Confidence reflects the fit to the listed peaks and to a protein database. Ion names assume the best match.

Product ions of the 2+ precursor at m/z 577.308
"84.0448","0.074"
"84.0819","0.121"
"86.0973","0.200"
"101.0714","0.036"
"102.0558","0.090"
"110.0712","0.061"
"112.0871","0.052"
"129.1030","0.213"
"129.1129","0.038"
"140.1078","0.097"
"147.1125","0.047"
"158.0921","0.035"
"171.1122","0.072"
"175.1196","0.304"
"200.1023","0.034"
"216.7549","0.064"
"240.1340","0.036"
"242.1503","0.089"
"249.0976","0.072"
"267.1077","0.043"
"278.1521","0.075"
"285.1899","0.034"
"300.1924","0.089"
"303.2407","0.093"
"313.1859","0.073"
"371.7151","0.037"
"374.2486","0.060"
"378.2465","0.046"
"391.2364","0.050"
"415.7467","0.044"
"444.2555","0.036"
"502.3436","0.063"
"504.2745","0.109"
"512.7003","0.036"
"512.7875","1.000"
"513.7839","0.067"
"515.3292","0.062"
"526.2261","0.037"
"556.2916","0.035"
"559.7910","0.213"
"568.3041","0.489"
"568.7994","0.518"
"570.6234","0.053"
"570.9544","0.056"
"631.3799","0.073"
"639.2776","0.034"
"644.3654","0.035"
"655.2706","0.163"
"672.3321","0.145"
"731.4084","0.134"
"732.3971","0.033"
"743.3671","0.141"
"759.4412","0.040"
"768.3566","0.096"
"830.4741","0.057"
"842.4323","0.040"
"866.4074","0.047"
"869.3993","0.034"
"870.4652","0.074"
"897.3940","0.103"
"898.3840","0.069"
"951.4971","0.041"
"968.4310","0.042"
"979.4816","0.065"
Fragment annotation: 84.0448 E-H2O immonium, 86.0973 L/I immonium, 102.0558 a1, 110.0712 H immonium, 112.0871 R-NH3 immonium, 129.1129 R immonium, 158.0921 y1-NH3, 175.1196 y1, 249.0976 b2-H2O, 267.1077 b2, 444.2555 y7++, 504.2745 y8-NH3++, 512.7875 y8++, 515.3292 y4, 568.3041 precursor-H2O++, 568.7994 precursor-NH3++, 639.2776 b5, 644.3654 y5, 731.4084 y6, 866.4074 b7, 870.4652 y7-NH3, 951.4971 a8, 979.4816 b8
Ranking:
1) EHRSELNLR - near certain
Matched intensity: 55% | Bond coverage: 7 of 8 | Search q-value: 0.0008 | From protein: Glucose-6-phosphate isomerase (GPI, P06744) | Species: Homo sapiens

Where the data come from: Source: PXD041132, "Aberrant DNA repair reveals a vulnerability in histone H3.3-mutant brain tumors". Species: Homo sapiens. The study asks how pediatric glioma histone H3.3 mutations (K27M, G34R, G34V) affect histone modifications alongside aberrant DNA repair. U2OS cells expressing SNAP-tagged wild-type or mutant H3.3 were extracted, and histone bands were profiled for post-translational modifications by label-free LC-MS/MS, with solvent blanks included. Conditions of this sample: strain: U2OS; material: cells (histone gel bands from total extract). enzyme=trypsin. Instrument: Q Exactive HF; fragmentation: HCD.